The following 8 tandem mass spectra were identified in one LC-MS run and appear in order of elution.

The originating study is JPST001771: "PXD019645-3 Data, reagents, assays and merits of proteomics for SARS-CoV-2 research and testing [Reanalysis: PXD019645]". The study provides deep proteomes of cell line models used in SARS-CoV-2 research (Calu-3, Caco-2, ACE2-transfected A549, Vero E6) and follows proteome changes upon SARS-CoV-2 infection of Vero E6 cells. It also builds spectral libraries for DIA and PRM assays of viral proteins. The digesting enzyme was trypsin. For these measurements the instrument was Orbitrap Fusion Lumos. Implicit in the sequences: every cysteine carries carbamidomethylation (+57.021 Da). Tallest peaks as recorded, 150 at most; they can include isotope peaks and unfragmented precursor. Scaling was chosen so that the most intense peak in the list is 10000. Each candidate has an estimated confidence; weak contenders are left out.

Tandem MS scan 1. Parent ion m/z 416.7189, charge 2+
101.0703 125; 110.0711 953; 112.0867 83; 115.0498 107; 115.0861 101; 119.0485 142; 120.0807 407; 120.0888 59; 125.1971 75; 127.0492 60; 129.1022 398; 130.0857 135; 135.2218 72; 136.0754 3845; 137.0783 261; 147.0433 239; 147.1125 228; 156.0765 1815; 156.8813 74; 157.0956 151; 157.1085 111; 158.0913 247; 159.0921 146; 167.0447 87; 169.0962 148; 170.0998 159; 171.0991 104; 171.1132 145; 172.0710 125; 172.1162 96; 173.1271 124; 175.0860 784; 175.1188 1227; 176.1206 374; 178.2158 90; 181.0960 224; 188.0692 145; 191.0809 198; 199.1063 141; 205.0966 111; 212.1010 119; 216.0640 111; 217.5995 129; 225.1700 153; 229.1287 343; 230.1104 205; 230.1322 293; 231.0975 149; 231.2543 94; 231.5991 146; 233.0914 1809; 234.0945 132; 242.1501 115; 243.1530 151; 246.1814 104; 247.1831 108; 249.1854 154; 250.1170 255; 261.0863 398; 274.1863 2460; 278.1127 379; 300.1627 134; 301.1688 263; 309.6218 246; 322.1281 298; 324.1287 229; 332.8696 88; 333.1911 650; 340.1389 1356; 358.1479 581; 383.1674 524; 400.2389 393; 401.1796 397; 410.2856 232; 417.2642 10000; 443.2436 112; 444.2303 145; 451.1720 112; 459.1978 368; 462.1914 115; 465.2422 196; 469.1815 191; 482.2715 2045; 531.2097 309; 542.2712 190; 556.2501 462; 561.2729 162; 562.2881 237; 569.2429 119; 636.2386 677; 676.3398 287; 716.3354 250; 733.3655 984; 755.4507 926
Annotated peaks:
y1: 147.1125
y2: 333.1911
y4: 562.2881
y5: 676.3398
y6: 733.3655
b2: 157.0956
y1-NH3: 130.0857
y3-NH3: 444.2303
y6-NH3: 716.3354
a2: 129.1022
imm(Q): 101.0703
imm(W): 159.0921
Top candidate: VGNTQWK (90%)
Mods: none
Monoisotopic mass: 831.4239 Da
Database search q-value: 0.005

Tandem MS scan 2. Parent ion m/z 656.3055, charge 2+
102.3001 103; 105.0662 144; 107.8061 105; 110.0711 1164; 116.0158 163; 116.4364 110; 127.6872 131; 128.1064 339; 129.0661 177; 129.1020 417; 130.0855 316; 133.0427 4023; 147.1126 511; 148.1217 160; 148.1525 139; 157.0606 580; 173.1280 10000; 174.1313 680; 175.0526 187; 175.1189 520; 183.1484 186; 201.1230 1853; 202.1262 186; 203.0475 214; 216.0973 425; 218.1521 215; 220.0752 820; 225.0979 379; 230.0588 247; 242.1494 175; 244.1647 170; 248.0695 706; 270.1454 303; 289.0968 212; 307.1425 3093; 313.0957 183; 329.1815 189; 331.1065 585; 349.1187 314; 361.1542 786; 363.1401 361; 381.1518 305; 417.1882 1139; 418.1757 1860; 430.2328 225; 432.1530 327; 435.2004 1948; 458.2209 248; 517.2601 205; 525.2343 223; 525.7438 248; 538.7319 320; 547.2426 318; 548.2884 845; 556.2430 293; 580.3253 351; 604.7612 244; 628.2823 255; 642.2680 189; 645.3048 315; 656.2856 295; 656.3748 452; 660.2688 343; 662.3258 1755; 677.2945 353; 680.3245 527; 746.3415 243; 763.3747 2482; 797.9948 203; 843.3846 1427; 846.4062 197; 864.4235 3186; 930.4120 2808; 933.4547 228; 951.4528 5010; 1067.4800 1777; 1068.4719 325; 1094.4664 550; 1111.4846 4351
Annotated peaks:
y1: 147.1126
y2: 307.1425
y3: 435.2004
y4: 548.2884
y5: 662.3258
y6: 763.3747
y7: 864.4235
y8: 951.4528
y9: 1111.4846
y9^2: 556.2430
b2: 201.1230
b3: 361.1542
y1-H2O: 129.1020
y1-NH3: 130.0855
y3-H2O: 417.1882
y3-NH3: 418.1757
y5-NH3: 645.3048
y6-NH3: 746.3415
y7-H2O: 846.4062
y9-NH3: 1094.4664
y9-H2O^2: 547.2426
a2: 173.1280
int. TN: 216.0973
int. CS-CO: 220.0752
int. CS-H2O: 230.0588
int. IQ: 242.1494
int. CS: 248.0695
int. QC: 289.0968
int. TNI: 329.1815
int. CST-H2O: 331.1065
int. CST: 349.1187
imm(C(cam)): 133.0427
a2 13C: 174.1313
b2 13C: 202.1262
Top candidate: SICSTTNIQCK (99%)
Mods: only the fixed ones
Monoisotopic mass: 1310.5959 Da
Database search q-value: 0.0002

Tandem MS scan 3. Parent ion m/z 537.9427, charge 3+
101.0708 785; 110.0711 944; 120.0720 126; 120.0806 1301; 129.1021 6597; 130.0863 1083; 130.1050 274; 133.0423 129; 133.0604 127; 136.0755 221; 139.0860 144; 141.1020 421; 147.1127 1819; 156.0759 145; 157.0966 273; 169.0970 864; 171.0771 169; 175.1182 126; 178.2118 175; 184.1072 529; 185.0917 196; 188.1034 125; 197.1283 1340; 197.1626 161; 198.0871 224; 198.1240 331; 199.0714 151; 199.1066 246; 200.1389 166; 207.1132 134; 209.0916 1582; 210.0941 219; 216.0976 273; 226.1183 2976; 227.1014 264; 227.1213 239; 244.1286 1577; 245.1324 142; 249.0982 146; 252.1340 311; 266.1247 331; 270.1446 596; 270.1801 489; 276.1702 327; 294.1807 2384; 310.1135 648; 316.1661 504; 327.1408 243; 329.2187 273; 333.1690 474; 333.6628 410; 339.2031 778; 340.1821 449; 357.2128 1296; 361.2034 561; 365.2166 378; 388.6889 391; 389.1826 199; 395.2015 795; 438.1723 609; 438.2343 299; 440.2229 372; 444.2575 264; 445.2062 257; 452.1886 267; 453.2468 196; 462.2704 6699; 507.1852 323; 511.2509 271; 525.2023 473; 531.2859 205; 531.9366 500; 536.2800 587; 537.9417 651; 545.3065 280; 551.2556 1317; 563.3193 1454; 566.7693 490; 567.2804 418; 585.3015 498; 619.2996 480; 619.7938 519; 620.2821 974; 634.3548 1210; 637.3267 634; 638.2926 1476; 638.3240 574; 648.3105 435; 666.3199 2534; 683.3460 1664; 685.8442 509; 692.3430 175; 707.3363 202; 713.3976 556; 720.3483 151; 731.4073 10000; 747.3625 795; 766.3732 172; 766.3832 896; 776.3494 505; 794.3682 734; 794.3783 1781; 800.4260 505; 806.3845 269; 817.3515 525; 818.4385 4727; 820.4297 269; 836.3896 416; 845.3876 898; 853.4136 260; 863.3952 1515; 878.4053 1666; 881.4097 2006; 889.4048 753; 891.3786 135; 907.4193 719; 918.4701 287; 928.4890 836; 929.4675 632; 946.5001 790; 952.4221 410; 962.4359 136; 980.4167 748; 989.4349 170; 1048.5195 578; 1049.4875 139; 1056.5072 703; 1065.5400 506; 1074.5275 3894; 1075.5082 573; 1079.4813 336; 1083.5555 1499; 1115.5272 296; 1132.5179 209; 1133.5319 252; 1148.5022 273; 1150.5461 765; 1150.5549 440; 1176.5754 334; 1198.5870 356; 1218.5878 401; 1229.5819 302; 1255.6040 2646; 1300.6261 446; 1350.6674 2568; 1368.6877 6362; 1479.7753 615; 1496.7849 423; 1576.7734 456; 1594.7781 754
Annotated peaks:
y1: 147.1127
y2: 294.1807
y3: 365.2166
y4: 462.2704
y5: 563.3193
y6: 634.3548
y7: 731.4073
y8: 818.4385
y9: 946.5001
y10: 1083.5555
y11: 1198.5870
y12: 1255.6040
y13: 1368.6877
y14: 1496.7849
b2: 244.1286
b3: 357.2128
b6: 666.3199
b6^2: 333.6628
b7: 794.3783
b8: 881.4097
b11: 1150.5461
y1-H2O: 129.1021
y1-NH3: 130.0863
y2-H2O: 276.1702
y4-H2O: 444.2575
y5-H2O: 545.3065
y7-H2O: 713.3976
y8-H2O: 800.4260
y9-H2O: 928.4890
y9-NH3: 929.4675
y10-H2O: 1065.5400
y12-H2O^2: 619.2996
y12-NH3^2: 619.7938
y13-H2O: 1350.6674
b2-H2O: 226.1183
b2-NH3: 227.1014
b3-H2O: 339.2031
b3-NH3: 340.1821
b4-NH3^2: 199.1066
b5-H2O: 511.2509
b6-H2O: 648.3105
b7-H2O^2: 388.6889
b7-NH3^2: 389.1826
b8-H2O: 863.3952
b11-H2O^2: 566.7693
b12-H2O: 1229.5819
b13-H2O: 1300.6261
a3: 329.2187
a6: 638.3240
a7: 766.3832
a8: 853.4136
prec-H2O^3: 531.9366
prec^3: 537.9417
int. PA-CO: 141.1020
int. SP-CO: 157.0966
int. PA: 169.0970
int. SP: 185.0917
int. QS-CO: 188.1034
int. QS-H2O: 198.0871
int. QS: 216.0976
int. PAT-H2O: 252.1340
int. HQ: 266.1247
int. PAT: 270.1446
int. GDH: 310.1135
int. PAF: 316.1661
int. GDHQ: 438.1723
int. PATPA: 438.2343
int. PATPAF: 585.3015
imm(Q): 101.0708
imm(H): 110.0711
imm(F): 120.0806
y1-H2O 13C: 130.1050
b2-H2O 13C: 227.1213
b2 13C: 245.1324
Top candidate: DKLGDHQSPATPAFK (99%)
Mods: none
Monoisotopic mass: 1610.8053 Da
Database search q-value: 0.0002

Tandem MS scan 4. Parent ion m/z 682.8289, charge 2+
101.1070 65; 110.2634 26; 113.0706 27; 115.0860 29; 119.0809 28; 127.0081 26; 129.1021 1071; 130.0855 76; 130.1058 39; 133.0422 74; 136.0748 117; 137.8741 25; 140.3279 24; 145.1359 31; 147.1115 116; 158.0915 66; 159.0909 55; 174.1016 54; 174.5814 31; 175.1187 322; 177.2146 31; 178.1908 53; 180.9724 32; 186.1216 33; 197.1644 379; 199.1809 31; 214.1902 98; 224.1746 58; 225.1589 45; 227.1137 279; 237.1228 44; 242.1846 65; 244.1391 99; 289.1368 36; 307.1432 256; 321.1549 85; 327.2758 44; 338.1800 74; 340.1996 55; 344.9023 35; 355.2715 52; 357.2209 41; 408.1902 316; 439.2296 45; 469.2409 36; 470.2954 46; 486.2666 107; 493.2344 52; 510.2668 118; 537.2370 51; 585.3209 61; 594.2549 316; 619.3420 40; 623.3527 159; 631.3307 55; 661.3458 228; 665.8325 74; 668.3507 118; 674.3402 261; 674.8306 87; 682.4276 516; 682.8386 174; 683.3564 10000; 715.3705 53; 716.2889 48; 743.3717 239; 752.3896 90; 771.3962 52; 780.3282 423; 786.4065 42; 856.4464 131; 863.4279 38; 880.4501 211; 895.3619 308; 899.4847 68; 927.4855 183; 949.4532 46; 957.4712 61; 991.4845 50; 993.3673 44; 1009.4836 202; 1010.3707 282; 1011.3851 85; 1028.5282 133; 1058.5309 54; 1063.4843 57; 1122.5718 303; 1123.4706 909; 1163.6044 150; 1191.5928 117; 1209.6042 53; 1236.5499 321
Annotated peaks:
y1: 147.1115
y2: 307.1432
y3: 408.1902
y4: 537.2370
y5: 594.2549
y6: 780.3282
y7: 895.3619
y8: 1010.3707
y9: 1123.4706
y10: 1236.5499
b2: 242.1846
b3: 355.2715
b4: 470.2954
b5: 585.3209
b6: 771.3962
b8: 957.4712
b9: 1058.5309
y1-H2O: 129.1021
y1-NH3: 130.0855
y8-NH3: 993.3673
b2-H2O: 224.1746
b2-NH3: 225.1589
a1: 101.1070
a2: 214.1902
a3: 327.2758
imm(C(cam)): 133.0422
imm(W): 159.0909
y1-H2O 13C: 130.1058
Top candidate: KILDDWGETCK (99%)
Mods: only the fixed ones
Monoisotopic mass: 1363.6442 Da
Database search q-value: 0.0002

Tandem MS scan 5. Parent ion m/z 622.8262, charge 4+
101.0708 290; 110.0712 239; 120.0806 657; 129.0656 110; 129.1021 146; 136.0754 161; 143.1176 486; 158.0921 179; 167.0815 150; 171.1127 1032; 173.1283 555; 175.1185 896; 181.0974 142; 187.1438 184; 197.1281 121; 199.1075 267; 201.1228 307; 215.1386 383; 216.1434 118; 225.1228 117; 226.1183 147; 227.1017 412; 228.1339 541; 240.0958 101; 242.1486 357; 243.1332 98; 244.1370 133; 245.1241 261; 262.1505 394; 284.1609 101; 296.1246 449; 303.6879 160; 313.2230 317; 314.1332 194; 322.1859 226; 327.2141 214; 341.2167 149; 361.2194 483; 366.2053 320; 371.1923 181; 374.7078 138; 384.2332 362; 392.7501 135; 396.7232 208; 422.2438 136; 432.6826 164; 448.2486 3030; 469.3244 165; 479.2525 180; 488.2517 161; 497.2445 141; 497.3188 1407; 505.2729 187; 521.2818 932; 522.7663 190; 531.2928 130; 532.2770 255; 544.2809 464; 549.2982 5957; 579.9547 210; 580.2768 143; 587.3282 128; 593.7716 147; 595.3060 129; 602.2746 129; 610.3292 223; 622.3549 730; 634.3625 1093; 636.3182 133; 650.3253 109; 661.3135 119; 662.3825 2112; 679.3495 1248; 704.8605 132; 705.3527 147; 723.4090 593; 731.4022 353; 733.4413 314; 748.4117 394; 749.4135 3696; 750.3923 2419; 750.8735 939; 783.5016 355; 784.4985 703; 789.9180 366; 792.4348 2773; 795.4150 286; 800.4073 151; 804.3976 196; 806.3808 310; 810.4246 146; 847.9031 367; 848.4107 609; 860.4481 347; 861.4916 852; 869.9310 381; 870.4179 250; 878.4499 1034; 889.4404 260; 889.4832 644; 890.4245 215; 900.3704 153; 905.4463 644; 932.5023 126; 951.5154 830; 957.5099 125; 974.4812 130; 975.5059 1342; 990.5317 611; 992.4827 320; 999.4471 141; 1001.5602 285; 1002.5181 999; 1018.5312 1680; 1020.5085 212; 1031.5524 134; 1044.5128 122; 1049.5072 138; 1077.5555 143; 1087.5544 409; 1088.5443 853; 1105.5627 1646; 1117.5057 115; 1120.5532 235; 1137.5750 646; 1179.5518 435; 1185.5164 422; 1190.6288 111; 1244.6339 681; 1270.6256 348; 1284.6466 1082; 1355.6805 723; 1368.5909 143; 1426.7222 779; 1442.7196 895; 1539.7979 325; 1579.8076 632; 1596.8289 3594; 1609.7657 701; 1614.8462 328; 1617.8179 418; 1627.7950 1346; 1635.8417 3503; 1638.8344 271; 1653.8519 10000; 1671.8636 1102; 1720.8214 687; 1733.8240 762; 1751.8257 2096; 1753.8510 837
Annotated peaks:
y1: 175.1185
y7: 795.4150
y8: 951.5154
y10: 1137.5750
y11: 1284.6466
y12: 1355.6805
y13: 1442.7196
y15: 1627.7950
b3: 322.1859
b5: 521.2818
b6: 634.3625
b7: 733.4413
b8: 861.4916
y1-NH3: 158.0921
y9-NH3: 1049.5072
y10-NH3: 1120.5532
y15-H2O: 1609.7657
y18-H2O^2: 975.5059
b8-H2O^2: 422.2438
imm(Q): 101.0708
imm(H): 110.0712
imm(F): 120.0806
Top candidate: AIHQALVQQGSAFADRPAFASFR (98%)
Mods: none
Monoisotopic mass: 2487.2771 Da
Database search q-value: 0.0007

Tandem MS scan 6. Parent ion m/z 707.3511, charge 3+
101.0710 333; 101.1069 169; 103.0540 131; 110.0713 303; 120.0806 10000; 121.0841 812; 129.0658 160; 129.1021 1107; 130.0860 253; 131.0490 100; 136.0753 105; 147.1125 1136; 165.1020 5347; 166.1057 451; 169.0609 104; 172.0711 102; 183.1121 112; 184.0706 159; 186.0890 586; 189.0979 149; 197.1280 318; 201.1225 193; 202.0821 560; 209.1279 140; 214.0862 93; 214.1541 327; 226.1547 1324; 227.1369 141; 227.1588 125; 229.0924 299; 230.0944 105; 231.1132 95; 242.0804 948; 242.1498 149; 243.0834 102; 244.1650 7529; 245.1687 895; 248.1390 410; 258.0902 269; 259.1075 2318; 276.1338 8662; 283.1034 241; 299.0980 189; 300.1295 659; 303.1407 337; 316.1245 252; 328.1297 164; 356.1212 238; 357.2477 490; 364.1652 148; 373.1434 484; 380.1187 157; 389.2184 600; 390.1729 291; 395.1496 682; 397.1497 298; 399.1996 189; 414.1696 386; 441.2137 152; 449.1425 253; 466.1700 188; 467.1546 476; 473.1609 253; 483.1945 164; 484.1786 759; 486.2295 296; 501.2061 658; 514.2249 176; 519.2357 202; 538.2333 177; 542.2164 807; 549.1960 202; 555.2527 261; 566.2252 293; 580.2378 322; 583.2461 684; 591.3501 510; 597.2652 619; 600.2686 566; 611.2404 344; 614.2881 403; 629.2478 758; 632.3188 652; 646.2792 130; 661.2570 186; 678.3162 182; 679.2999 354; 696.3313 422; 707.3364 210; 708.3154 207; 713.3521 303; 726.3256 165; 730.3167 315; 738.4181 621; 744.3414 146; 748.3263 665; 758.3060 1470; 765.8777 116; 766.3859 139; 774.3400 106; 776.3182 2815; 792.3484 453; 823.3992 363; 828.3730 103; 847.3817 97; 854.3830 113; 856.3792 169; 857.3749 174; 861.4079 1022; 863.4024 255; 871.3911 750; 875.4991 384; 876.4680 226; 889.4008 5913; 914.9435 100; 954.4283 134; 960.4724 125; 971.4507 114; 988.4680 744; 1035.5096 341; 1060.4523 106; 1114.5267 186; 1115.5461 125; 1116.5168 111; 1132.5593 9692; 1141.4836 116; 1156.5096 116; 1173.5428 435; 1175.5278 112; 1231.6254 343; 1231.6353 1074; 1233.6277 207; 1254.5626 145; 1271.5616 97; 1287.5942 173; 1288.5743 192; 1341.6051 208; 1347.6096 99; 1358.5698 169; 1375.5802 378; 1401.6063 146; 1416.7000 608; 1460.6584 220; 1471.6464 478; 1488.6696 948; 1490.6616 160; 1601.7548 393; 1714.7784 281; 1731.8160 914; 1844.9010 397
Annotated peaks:
y1: 147.1125
y2: 244.1650
y3: 357.2477
y5: 591.3501
y6: 738.4181
y8: 1035.5096
y9: 1132.5593
y10: 1231.6254
y12: 1416.7000
y13^2: 765.8777
y15: 1731.8160
y16: 1844.9010
b2: 276.1338
b3: 389.2184
b8: 889.4008
b9: 988.4680
y1-H2O: 129.1021
y1-NH3: 130.0860
y2-H2O: 226.1547
y2-NH3: 227.1369
y9-NH3: 1115.5461
y15-NH3: 1714.7784
b2-NH3: 259.1075
b8-H2O: 871.3911
b9-NH3: 971.4507
a2: 248.1390
int. NG: 172.0711
int. IS-H2O: 183.1121
int. SN-H2O: 184.0706
int. VP: 197.1280
int. IS: 201.1225
int. SN: 202.0821
int. QI-CO: 214.1541
int. NN: 229.0924
int. PC-CO: 230.0944
int. QI: 242.1498
int. PC: 258.0902
int. NGQ: 300.1295
int. SNN: 316.1245
int. SNNG: 373.1434
int. PCH: 395.1496
int. NGQV: 399.1996
int. NNGQ: 414.1696
int. HFSF: 519.2357
int. PCHF: 542.2164
int. PCHFS: 629.2478
int. PCHFSF: 776.3182
imm(Q): 101.0710
imm(K): 101.1069
imm(H): 110.0713
imm(F): 120.0806
imm(F) 13C: 121.0841
y2-H2O 13C: 227.1588
y2 13C: 245.1687
y13^2 13C: 766.3859
Top candidate: FQISNNGQVPCHFSFIPK (99%)
Mods: only the fixed ones
Monoisotopic mass: 2119.0309 Da
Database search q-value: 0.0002

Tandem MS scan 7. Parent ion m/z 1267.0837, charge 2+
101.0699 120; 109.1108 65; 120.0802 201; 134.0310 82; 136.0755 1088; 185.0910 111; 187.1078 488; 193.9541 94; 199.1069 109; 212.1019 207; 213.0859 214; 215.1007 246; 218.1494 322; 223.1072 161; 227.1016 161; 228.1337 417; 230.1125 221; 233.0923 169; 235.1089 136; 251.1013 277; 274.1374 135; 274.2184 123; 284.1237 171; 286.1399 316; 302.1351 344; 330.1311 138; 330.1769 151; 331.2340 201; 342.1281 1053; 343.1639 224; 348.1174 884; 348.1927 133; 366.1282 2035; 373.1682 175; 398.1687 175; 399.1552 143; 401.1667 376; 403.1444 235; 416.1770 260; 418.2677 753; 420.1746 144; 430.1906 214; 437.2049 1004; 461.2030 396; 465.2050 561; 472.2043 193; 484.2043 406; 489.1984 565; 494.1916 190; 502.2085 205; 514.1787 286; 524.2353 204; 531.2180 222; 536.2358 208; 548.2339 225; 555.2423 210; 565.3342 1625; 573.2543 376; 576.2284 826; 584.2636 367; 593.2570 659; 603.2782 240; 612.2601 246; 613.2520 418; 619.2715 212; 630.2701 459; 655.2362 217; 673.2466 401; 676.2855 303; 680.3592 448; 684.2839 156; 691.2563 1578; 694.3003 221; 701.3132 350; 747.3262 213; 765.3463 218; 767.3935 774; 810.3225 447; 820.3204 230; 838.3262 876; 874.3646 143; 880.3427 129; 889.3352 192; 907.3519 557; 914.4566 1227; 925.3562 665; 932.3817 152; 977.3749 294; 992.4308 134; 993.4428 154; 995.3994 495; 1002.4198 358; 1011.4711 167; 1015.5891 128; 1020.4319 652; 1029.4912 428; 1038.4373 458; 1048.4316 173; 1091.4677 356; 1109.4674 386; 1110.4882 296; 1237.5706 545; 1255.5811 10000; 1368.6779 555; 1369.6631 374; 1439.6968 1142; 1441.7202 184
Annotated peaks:
y2: 218.1494
y3: 331.2340
y4: 418.2677
y5: 565.3342
y6: 680.3592
y7: 767.3935
y8: 914.4566
y9: 1029.4912
y11: 1255.5811
y12: 1368.6779
y13: 1439.6968
b2: 251.1013
b3: 366.1282
b4: 465.2050
b5: 593.2570
b6: 694.3003
b7: 765.3463
b9: 995.3994
y9-H2O: 1011.4711
y11-H2O: 1237.5706
b2-H2O: 233.0923
b3-H2O: 348.1174
b5-NH3: 576.2284
b6-H2O: 676.2855
b7-H2O: 747.3262
b9-H2O: 977.3749
a2: 223.1072
a4: 437.2049
int. DV-CO: 187.1078
int. PE-CO: 199.1069
int. QT-H2O: 212.1019
int. DV: 215.1007
int. PE: 227.1016
int. VQ: 228.1337
int. QT: 230.1125
int. FS: 235.1089
int. SDV-H2O: 284.1237
int. DVA: 286.1399
int. SDV: 302.1351
int. DDV: 330.1311
int. PED: 342.1281
int. DVQ: 343.1639
int. FSL: 348.1927
int. ADDV: 401.1667
int. TADD: 403.1444
int. QTAD: 416.1770
int. SDVQ: 430.1906
int. PEDF: 489.1984
int. PEDFSD: 691.2563
imm(Q): 101.0699
imm(F): 120.0802
imm(Y): 136.0755
Top candidate: YSDVQTADDVAIPEDFSDFSLAK (99%)
Mods: none
Monoisotopic mass: 2532.1544 Da
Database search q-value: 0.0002

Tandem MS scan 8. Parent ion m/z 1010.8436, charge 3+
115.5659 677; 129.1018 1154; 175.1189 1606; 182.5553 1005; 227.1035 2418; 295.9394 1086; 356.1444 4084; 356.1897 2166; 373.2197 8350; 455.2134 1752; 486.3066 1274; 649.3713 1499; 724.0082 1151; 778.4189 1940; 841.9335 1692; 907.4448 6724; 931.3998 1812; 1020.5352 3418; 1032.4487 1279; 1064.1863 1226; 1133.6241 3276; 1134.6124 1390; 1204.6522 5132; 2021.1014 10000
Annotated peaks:
y1: 175.1189
y3: 373.2197
y4: 486.3066
y5: 649.3713
y6: 778.4189
y7: 907.4448
y8: 1020.5352
y9: 1133.6241
y10: 1204.6522
b8: 931.3998
b9: 1032.4487
y3-NH3: 356.1897
int. PE: 227.1035
int. PEE: 356.1444
int. PEEV: 455.2134
Top candidate: SDIKDENETILNPEEVALLEEYIPTR (90%)
Mods: none
Monoisotopic mass: 3029.5081 Da
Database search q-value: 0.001